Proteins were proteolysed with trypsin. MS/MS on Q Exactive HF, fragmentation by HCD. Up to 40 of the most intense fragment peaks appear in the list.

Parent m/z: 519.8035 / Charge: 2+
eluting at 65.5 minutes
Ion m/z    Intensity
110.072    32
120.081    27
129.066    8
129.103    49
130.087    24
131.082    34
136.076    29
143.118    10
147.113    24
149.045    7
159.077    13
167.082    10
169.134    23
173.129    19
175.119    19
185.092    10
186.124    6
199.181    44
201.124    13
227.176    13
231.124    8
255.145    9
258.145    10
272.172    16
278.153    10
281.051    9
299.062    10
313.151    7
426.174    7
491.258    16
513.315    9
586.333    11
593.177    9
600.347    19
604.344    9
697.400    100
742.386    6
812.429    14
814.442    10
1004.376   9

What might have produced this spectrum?
LLDPSQIPR
Assignment confidence: 0.99

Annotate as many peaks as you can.
175.119 y1 +R, 272.172 y2 +P, 513.315 y4 +QI, 600.347 y5 +S, 697.400 y6 +P, 812.429 y7 +D, 227.176 b2 +LL, 255.145 y2-NH3, 199.181 a2, 313.151 int(PSQ)

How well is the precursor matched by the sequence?
Theory gives m/z 519.8007; the error is then +5.3 ppm.

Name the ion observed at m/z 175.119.
Peak at m/z 175.119, assigned y1: the last residue (R), charge 1+.

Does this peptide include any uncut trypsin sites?
None were missed.